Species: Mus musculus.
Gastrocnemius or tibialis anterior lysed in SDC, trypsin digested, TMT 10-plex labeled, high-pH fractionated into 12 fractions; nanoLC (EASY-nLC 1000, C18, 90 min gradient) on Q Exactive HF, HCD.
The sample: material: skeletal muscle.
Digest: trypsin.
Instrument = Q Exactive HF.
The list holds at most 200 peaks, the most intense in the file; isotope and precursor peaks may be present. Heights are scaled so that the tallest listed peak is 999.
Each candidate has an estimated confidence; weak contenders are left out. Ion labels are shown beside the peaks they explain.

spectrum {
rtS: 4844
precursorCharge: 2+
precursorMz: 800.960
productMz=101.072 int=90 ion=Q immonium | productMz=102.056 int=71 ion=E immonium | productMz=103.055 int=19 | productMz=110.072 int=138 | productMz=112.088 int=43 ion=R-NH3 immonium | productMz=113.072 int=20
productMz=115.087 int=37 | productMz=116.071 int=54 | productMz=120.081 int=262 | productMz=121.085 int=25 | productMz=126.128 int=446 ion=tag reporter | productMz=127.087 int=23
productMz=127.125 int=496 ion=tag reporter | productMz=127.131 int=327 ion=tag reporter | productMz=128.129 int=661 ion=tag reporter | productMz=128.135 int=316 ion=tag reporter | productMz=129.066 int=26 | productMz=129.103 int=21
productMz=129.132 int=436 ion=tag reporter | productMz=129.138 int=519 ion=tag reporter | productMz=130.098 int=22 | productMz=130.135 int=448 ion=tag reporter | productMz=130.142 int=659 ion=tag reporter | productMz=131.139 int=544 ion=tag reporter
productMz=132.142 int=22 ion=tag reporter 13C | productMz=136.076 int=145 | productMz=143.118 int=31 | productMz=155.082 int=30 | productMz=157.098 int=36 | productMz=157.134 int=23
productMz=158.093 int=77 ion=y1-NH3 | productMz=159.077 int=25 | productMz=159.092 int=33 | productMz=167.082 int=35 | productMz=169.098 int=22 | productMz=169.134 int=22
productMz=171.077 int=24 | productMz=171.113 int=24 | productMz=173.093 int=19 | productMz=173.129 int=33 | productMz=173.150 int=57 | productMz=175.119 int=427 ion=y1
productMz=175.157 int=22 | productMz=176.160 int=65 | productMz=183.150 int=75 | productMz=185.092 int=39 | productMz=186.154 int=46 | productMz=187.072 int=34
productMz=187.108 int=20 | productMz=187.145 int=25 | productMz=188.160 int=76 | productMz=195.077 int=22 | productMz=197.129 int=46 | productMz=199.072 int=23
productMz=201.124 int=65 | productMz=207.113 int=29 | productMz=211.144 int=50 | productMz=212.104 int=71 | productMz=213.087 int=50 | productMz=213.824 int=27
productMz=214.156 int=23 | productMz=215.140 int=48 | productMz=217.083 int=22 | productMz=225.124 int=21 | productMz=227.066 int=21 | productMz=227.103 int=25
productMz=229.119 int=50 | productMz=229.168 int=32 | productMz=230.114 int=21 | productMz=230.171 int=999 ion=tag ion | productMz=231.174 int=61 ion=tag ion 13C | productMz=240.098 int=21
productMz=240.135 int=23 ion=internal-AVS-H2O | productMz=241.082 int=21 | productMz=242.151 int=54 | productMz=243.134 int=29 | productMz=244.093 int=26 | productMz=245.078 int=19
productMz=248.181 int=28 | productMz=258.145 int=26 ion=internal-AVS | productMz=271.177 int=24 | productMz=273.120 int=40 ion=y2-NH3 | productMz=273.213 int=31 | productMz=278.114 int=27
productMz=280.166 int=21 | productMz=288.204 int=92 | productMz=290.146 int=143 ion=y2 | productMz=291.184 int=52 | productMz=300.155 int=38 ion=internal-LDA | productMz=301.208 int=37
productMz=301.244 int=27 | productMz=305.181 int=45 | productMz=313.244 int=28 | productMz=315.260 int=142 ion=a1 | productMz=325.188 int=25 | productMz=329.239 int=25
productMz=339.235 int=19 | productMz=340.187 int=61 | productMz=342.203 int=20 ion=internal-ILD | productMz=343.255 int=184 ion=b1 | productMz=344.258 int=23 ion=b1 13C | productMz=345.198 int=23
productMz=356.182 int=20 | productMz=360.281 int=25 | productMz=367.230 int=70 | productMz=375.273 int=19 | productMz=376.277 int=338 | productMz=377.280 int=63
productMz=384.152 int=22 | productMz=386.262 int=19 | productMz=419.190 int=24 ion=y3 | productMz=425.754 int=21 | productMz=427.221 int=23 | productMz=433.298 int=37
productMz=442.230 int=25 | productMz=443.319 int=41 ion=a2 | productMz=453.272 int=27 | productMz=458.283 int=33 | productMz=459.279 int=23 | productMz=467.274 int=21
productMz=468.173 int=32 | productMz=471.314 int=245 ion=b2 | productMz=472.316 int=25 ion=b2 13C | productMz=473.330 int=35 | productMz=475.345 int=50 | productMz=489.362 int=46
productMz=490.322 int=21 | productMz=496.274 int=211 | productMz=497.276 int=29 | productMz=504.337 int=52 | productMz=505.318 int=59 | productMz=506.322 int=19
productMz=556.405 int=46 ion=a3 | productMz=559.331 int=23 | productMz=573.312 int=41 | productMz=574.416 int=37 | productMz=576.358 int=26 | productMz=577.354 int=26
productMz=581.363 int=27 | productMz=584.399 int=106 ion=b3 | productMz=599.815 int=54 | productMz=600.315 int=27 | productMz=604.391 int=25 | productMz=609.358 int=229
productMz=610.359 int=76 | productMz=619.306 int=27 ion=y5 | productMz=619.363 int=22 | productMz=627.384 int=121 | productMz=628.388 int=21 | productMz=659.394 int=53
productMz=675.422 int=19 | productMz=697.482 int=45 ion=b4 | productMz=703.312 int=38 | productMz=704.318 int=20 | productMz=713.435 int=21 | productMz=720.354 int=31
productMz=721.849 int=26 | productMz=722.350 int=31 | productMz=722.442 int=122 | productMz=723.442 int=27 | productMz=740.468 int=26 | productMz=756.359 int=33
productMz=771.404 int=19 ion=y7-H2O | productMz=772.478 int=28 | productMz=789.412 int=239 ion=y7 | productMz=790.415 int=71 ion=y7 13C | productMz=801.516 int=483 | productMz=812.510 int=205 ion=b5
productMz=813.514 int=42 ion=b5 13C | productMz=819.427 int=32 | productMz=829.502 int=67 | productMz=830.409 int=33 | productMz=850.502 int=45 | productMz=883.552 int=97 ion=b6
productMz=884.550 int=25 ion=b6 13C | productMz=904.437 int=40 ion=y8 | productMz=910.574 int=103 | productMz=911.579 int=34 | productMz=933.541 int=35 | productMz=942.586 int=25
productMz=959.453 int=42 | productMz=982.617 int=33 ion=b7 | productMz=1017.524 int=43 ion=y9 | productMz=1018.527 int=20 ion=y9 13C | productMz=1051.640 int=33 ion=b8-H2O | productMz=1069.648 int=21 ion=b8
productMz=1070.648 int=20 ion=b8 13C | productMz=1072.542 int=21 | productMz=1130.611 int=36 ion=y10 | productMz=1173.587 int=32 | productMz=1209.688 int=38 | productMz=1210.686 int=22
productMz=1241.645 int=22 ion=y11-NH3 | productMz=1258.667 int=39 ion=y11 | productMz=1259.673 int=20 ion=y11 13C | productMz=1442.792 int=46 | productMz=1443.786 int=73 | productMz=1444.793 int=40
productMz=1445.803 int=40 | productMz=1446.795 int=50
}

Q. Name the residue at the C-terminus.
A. Arginine [R].

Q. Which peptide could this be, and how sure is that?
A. (tmt)-LQILDAVSLEDR
Estimated confidence: 0.99
Alternatives: none close